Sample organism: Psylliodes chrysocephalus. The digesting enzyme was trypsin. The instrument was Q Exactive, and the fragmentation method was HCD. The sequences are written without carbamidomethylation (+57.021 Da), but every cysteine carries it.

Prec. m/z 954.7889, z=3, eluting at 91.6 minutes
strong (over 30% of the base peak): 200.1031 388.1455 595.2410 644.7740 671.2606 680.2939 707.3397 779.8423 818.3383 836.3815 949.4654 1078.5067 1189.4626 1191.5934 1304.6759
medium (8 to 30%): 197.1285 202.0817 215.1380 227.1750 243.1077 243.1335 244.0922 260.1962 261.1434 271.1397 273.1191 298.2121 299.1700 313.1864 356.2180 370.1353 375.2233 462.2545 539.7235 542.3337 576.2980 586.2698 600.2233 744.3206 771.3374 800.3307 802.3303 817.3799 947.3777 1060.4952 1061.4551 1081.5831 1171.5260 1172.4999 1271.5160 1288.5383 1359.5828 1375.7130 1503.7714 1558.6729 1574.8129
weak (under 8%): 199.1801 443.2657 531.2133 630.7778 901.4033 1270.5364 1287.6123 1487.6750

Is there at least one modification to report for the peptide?
No, none to report.

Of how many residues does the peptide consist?
27 residues.

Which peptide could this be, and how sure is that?
SGGADPDAFENQVAQALLELEMNSDLK
Confidence: very high, 99%

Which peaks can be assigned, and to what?
199.1801 internal LL-CO, 200.1031 internal AQ, 202.0817 b(3), 215.1380 internal LE-CO, 227.1750 internal LL, 243.1077 internal NQ, 243.1335 internal LE, 244.0922 internal EN, 260.1962 y(2), 271.1397 internal AQA, 273.1191 b(4), 298.2121 internal ALL, 299.1700 internal QVA, 313.1864 internal QAL, 356.2180 internal LLE, 370.1353 b(5)-H2O, 375.2233 y(3), 388.1455 b(5), 462.2545 y(4), 576.2980 y(5), 600.2233 b(7), 671.2606 b(8), 707.3397 y(6), 818.3383 b(9), 836.3815 y(7), 947.3777 b(10), 949.4654 y(8), 1060.4952 y(9)-H2O, 1078.5067 y(9), 1189.4626 b(12), 1191.5934 y(10), 1270.5364 b(13)-H2O, 1271.5160 b(13)-NH3, 1288.5383 b(13), 1304.6759 y(11), 1359.5828 b(14), 1375.7130 y(12), 1503.7714 y(13), 1558.6729 b(16), 1574.8129 y(14)

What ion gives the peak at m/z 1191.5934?
At m/z 1191.5934 the ion is y(10), which denotes the last 10 residues (LELEMNSDLK), charge 1+.

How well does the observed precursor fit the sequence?
Compared with the calculated m/z (954.7869), the error amounts to +2.1 ppm.

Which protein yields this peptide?
40S ribosomal protein S7 (PSYICH_LOCUS10827, A0A9P0D264), residues 8 to 34.

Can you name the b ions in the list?
b3, b4, b5, b7, b8, b9, b10, b12, b13, b14 and b16.